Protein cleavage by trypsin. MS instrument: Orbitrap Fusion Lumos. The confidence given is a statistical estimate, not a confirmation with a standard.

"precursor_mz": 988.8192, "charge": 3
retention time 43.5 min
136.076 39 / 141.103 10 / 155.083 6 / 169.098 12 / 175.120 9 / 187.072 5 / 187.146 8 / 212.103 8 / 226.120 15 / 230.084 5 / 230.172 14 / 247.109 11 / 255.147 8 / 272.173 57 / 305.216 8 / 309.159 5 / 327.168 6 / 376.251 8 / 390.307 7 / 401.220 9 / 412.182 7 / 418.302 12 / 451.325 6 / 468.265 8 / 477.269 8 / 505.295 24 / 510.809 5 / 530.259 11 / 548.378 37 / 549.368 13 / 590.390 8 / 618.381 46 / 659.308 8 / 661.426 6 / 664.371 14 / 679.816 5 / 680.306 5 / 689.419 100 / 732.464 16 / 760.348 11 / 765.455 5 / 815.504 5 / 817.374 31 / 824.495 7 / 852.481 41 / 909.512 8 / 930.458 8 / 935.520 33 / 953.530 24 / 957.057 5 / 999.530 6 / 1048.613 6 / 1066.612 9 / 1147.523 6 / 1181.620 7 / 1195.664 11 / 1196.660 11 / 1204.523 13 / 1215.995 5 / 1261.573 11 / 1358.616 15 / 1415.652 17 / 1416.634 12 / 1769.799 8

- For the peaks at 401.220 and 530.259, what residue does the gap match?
  The residue mass of glutamate (E) is 129.043, which matches the gap of 129.039.

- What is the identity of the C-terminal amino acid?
  Residue: arginine (R).

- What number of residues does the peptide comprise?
  26 residues in total.

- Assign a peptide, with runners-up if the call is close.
  [+304.2071]-AELAYTLEPAGEGPGGC[+57.0215]GLGTEEEPR
ID confidence: 0.99

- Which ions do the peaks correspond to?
  136.076 = imm. Y, 141.103 = int PA-28, 155.083 = int GP, 169.098 = int PA, 175.120 = y1, 187.072 = int GE, 212.103 = int GPG, 226.120 = int PAG, 255.147 = y2-17, 272.173 = y2, 305.216 = intact tag, 376.251 = b1, 401.220 = y3, 412.182 = int PAGEG, 505.295 = b2, 530.259 = y4, 590.390 = a3, 618.381 = b3, 659.308 = y5, 661.426 = a4, 679.816 = y13(2+), 689.419 = b4, 760.348 = y6, 817.374 = y7, 852.481 = b5, 930.458 = y8, 935.520 = b6-18, 953.530 = b6, 1048.613 = b7-18, 1066.612 = b7, 1147.523 = y10, 1195.664 = b8, 1196.660 = b8 M+1, 1204.523 = y11, 1261.573 = y12, 1358.616 = y13, 1415.652 = y14, 1769.799 = y18

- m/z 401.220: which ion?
  What appears at m/z 401.220 is y3, namely the last 3 residues (EPR), charge 1+.

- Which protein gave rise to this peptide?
  Transmembrane protein 132A (Tmem132a, Q922P8), residues 199 to 224.